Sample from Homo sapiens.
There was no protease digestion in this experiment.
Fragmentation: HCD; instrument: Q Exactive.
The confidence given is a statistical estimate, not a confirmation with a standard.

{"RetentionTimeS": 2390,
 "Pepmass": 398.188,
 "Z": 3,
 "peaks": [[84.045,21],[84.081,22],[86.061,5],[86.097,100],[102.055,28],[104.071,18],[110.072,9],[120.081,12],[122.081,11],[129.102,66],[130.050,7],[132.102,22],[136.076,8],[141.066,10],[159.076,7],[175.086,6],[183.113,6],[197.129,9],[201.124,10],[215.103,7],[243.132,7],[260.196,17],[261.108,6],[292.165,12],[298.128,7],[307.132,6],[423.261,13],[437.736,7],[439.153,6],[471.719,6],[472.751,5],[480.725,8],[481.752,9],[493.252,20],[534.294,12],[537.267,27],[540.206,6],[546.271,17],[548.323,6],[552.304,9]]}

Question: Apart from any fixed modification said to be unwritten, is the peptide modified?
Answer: No, there is none to report.

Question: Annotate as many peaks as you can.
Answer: 132.102 -> y1 +L, 260.196 -> y2 +K, 423.261 -> y3 +Y, 552.304 -> y4 +E, 540.206 -> b5, 534.294 -> y4-H2O, 159.076 -> a2, 84.045 -> imm E-H2O, 84.081 -> imm K-NH3, 86.097 -> imm L/I, 102.055 -> imm E, 110.072 -> imm H, 136.076 -> imm Y

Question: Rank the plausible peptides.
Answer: GEHDTTEYKL, 99%

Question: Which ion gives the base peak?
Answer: Assignment for m/z 86.097: imm L/I, i.e. the immonium ion of leucine or isoleucine.